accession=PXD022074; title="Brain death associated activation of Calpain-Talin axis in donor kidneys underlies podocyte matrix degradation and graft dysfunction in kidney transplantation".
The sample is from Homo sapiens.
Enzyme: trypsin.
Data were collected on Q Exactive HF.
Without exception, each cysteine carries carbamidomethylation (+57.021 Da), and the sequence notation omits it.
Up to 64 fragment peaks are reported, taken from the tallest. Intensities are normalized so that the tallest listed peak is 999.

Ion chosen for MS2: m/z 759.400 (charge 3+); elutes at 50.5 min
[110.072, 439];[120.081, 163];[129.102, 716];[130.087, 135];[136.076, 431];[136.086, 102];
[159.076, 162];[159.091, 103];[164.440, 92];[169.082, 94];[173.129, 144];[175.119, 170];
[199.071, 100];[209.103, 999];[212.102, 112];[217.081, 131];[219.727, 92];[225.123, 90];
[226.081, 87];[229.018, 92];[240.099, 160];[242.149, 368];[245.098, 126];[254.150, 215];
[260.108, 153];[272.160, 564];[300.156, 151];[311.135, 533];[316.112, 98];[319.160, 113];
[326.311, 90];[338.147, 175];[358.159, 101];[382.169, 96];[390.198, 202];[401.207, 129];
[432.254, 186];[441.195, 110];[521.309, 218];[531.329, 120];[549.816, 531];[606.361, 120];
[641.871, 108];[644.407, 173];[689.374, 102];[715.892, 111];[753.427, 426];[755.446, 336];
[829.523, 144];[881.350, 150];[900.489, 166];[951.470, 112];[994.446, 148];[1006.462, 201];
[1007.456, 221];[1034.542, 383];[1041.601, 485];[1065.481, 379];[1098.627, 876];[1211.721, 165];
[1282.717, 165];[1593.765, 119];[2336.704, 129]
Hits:
#1 AHEGEIEDLALGPDGKLVTVGR	high, 99%
Mods: none
Calculated mass: 2275.1808 Da
Matched intensity: 47%
Source protein: Guanine nucleotide-exchange factor SEC12 (PREB, Q9HCU5)
Protein positions: 194-215
Organism: Homo sapiens
Observed mass: 2275.178 Da
Fragment ions:
175.12	y1 +R
432.25	y4 +TVG
531.33	y5 +V
644.41	y6 +L
829.52	y8 +GK
1041.60	y10 +PD
521.31	y10(2+)
1098.63	y11 +G
549.82	y11(2+)
1211.72	y12 +L
606.36	y12(2+)
641.87	y13(2+) +A
1034.54	y20(2+)
209.10	b2 +AH
338.15	b3 +E
881.35	b8
994.45	b9 +L
1065.48	b10 +A
242.15	int. ALG
300.16	int. GEI
316.11	int. EGE
358.16	int. IED
110.07	immonium H